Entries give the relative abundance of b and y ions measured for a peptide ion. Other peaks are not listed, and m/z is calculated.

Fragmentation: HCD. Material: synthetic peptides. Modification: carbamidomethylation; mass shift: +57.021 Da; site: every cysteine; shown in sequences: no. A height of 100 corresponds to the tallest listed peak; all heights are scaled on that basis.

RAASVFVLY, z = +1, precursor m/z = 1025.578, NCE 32
-----
Ion at 228.15, int. 62 <b2>
Ion at 299.18, int. 36 <b3>
Ion at 386.21, int. 92 <b4>
Ion at 485.28, int. 42 <b5>
Ion at 632.35, int. 70 <b6>
Ion at 731.42, int. 100 <b7>
Ion at 844.50, int. 63 <b8>
-----

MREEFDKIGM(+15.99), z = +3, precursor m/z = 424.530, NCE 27
-----
Ion at 166.05, int. 18 <y1>
Ion at 209.10, int. 2 <b3^2>
Ion at 223.07, int. 20 <y2>
Ion at 273.62, int. 11 <b4^2>
Ion at 288.15, int. 10 <b2>
Ion at 290.14, int. 1 <y5^2>
Ion at 336.16, int. 13 <y3>
Ion at 347.15, int. 2 <b5^2>
Ion at 363.68, int. 5 <y6^2>
Ion at 404.67, int. 1 <b6^2>
Ion at 417.19, int. 17 <b3>
Ion at 464.25, int. 25 <y4>
Ion at 525.26, int. 6 <b8^2>
Ion at 546.23, int. 100 <b4>
Ion at 553.77, int. 13 <b9^2>
Ion at 570.77, int. 22 <y9^2>
Ion at 579.28, int. 76 <y5>
Ion at 693.30, int. 10 <b5>
Ion at 726.35, int. 15 <y6>
Ion at 808.33, int. 11 <b6>
Ion at 936.42, int. 3 <b7>
-----

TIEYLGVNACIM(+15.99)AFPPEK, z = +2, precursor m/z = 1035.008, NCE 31
-----
Ion at 147.11, int. 4 <y1>
Ion at 215.14, int. 24 <b2>
Ion at 344.18, int. 24 <b3>
Ion at 373.21, int. 11 <y3>
Ion at 470.26, int. 100 <y4>
Ion at 507.24, int. 10 <b4>
Ion at 617.33, int. 5 <y5>
Ion at 688.37, int. 4 <y6>
Ion at 835.40, int. 4 <y7>
Ion at 1179.55, int. 4 <y10>
Ion at 1293.60, int. 14 <y11>
Ion at 1392.67, int. 4 <y12>
Ion at 1449.69, int. 13 <y13>
-----

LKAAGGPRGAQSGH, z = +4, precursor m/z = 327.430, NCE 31
-----
Ion at 156.08, int. 100 <y1>
Ion at 213.10, int. 22 <y2>
Ion at 242.19, int. 9 <b2>
Ion at 300.13, int. 25 <y3>
Ion at 313.22, int. 6 <b3>
Ion at 404.74, int. 3 <b9^2>
Ion at 405.20, int. 7 <y8^2>
Ion at 433.71, int. 2 <y9^2>
Ion at 440.26, int. 3 <b10^2>
Ion at 462.23, int. 7 <y10^2>
Ion at 497.74, int. 5 <y11^2>
Ion at 533.26, int. 7 <y12^2>
-----

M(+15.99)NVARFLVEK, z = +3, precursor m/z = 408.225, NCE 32
-----
Ion at 147.11, int. 100 <y1>
Ion at 262.09, int. 9 <b2>
Ion at 276.16, int. 64 <y2>
Ion at 294.65, int. 2 <b5^2>
Ion at 361.15, int. 3 <b3>
Ion at 368.18, int. 3 <b6^2>
Ion at 375.22, int. 27 <y3>
Ion at 396.24, int. 12 <y6^2>
Ion at 431.76, int. 59 <y7^2>
Ion at 481.30, int. 20 <y8^2>
Ion at 488.31, int. 15 <y4>
Ion at 538.32, int. 10 <y9^2>
Ion at 635.38, int. 4 <y5>
Ion at 735.36, int. 3 <b6>
Ion at 791.48, int. 2 <y6>
Ion at 848.44, int. 3 <b7>
Ion at 862.51, int. 4 <y7>
Ion at 947.51, int. 1 <b8>
-----

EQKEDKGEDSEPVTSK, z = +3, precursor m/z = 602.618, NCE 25
-----
Ion at 147.11, int. 10 <y1>
Ion at 234.14, int. 15 <y2>
Ion at 258.11, int. 21 <b2>
Ion at 335.19, int. 17 <y3>
Ion at 472.72, int. 10 <b8^2>
Ion at 530.23, int. 32 <b9^2>
Ion at 531.31, int. 70 <y5>
Ion at 588.79, int. 19 <y11^2>
Ion at 630.27, int. 9 <b5>
Ion at 638.27, int. 24 <b11^2>
Ion at 646.30, int. 23 <y12^2>
Ion at 710.83, int. 35 <y13^2>
Ion at 747.39, int. 23 <y7>
Ion at 774.87, int. 100 <y14^2>
Ion at 862.42, int. 20 <y8>
-----

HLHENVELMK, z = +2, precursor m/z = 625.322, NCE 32
-----
Ion at 147.11, int. 34 <y1>
Ion at 251.15, int. 100 <b2>
Ion at 278.15, int. 31 <y2>
Ion at 316.15, int. 5 <b5^2>
Ion at 365.69, int. 9 <b6^2>
Ion at 388.21, int. 5 <b3>
Ion at 391.24, int. 14 <y3>
Ion at 430.21, int. 39 <b7^2>
Ion at 486.75, int. 18 <b8^2>
Ion at 500.25, int. 21 <y8^2>
Ion at 517.25, int. 10 <b4>
Ion at 520.28, int. 5 <y4>
Ion at 552.27, int. 3 <b9^2>
Ion at 556.79, int. 14 <y9^2>
Ion at 631.29, int. 6 <b5>
Ion at 730.36, int. 10 <b6>
Ion at 733.39, int. 11 <y6>
Ion at 859.41, int. 29 <b7>
Ion at 862.43, int. 21 <y7>
Ion at 972.49, int. 24 <b8>
Ion at 999.49, int. 87 <y8>
Ion at 1103.53, int. 10 <b9>
Ion at 1112.58, int. 15 <y9>
-----

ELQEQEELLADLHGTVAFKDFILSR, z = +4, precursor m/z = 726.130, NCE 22
-----
Ion at 175.12, int. 8 <y1>
Ion at 243.13, int. 19 <b2>
Ion at 371.19, int. 13 <b3>
Ion at 497.61, int. 7 <y13^3>
Ion at 535.30, int. 7 <y14^3>
Ion at 573.65, int. 12 <y15^3>
Ion at 597.32, int. 34 <y16^3>
Ion at 635.02, int. 45 <y17^3>
Ion at 672.71, int. 29 <y18^3>
Ion at 677.38, int. 15 <y12^2>
Ion at 715.73, int. 50 <y19^3>
Ion at 745.91, int. 11 <y13^2>
Ion at 750.41, int. 13 <y6>
Ion at 758.74, int. 88 <y20^3>
Ion at 801.43, int. 68 <y21^3>
Ion at 802.45, int. 19 <y14^2>
Ion at 844.44, int. 100 <y22^3>
Ion at 859.96, int. 14 <y15^2>
Ion at 887.13, int. 46 <y23^3>
Ion at 895.48, int. 33 <y16^2>
Ion at 952.03, int. 20 <y17^2>
Ion at 1008.57, int. 10 <y18^2>
-----

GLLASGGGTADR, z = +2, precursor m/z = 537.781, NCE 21
-----
Ion at 171.11, int. 20 <b2>
Ion at 175.12, int. 4 <y1>
Ion at 284.20, int. 65 <b3>
Ion at 290.15, int. 4 <y2>
Ion at 355.23, int. 43 <b4>
Ion at 361.18, int. 3 <y3>
Ion at 396.19, int. 7 <y9^2>
Ion at 442.27, int. 25 <b5>
Ion at 452.73, int. 55 <y10^2>
Ion at 462.23, int. 5 <y4>
Ion at 499.29, int. 10 <b6>
Ion at 519.25, int. 13 <y5>
Ion at 556.31, int. 3 <b7>
Ion at 576.27, int. 22 <y6>
Ion at 633.30, int. 62 <y7>
Ion at 720.33, int. 100 <y8>
Ion at 791.36, int. 74 <y9>
Ion at 904.45, int. 12 <y10>
-----

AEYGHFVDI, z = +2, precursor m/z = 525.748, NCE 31
-----
Ion at 132.10, int. 100 <y1>
Ion at 201.09, int. 67 <b2>
Ion at 247.13, int. 61 <y2>
Ion at 425.71, int. 2 <y7^2>
Ion at 558.23, int. 35 <b5>
Ion at 630.32, int. 16 <y5>
Ion at 687.35, int. 16 <y6>
Ion at 705.30, int. 54 <b6>
Ion at 804.37, int. 29 <b7>
Ion at 850.41, int. 40 <y7>
Ion at 919.39, int. 73 <b8>
Ion at 979.45, int. 4 <y8>
-----

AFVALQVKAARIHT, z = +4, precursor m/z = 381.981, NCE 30
-----
Ion at 120.07, int. 11 <y1>
Ion at 129.07, int. 2 <y2^2>
Ion at 219.11, int. 35 <b2>
Ion at 257.12, int. 10 <y2>
Ion at 299.18, int. 1 <y5^2>
Ion at 318.18, int. 4 <b3>
Ion at 334.70, int. 2 <y6^2>
Ion at 341.87, int. 2 <y9^3>
Ion at 370.21, int. 3 <y3>
Ion at 379.57, int. 16 <y10^3>
Ion at 398.74, int. 17 <y7^2>
Ion at 403.25, int. 17 <y11^3>
Ion at 436.27, int. 4 <y12^3>
Ion at 448.28, int. 26 <y8^2>
Ion at 502.30, int. 1 <b5>
Ion at 512.31, int. 27 <y9^2>
Ion at 526.31, int. 6 <y4>
Ion at 568.85, int. 53 <y10^2>
Ion at 597.35, int. 20 <y5>
Ion at 604.37, int. 100 <y11^2>
Ion at 653.90, int. 7 <y12^2>
Ion at 668.38, int. 60 <y6>
Ion at 796.48, int. 61 <y7>
Ion at 895.55, int. 32 <y8>
Ion at 1023.61, int. 6 <y9>
-----

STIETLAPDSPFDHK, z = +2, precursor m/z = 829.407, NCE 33
-----
Ion at 147.11, int. 22 <y1>
Ion at 189.09, int. 16 <b2>
Ion at 302.17, int. 7 <b3>
Ion at 399.20, int. 9 <y3>
Ion at 431.21, int. 11 <b4>
Ion at 532.26, int. 10 <b5>
Ion at 643.32, int. 21 <y5>
Ion at 716.38, int. 6 <b7>
Ion at 730.35, int. 41 <y6>
Ion at 845.38, int. 5 <y7>
Ion at 942.43, int. 100 <y8>
Ion at 1013.47, int. 50 <y9>
Ion at 1126.55, int. 17 <y10>
Ion at 1227.60, int. 20 <y11>
Ion at 1356.64, int. 9 <y12>
-----

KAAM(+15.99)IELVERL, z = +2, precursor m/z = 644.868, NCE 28
-----
Ion at 132.10, int. 5 <y1>
Ion at 200.14, int. 40 <b2>
Ion at 271.18, int. 28 <b3>
Ion at 288.20, int. 29 <y2>
Ion at 387.21, int. 18 <b7^2>
Ion at 417.25, int. 25 <y3>
Ion at 418.21, int. 10 <b4>
Ion at 516.31, int. 29 <y4>
Ion at 531.30, int. 19 <b5>
Ion at 579.32, int. 25 <b10^2>
Ion at 629.40, int. 51 <y5>
Ion at 660.34, int. 15 <b6>
Ion at 758.44, int. 100 <y6>
Ion at 773.42, int. 10 <b7>
Ion at 871.52, int. 80 <y7>
Ion at 1001.53, int. 9 <b9>
Ion at 1018.56, int. 34 <y8>
Ion at 1089.60, int. 73 <y9>
Ion at 1160.63, int. 67 <y10>
-----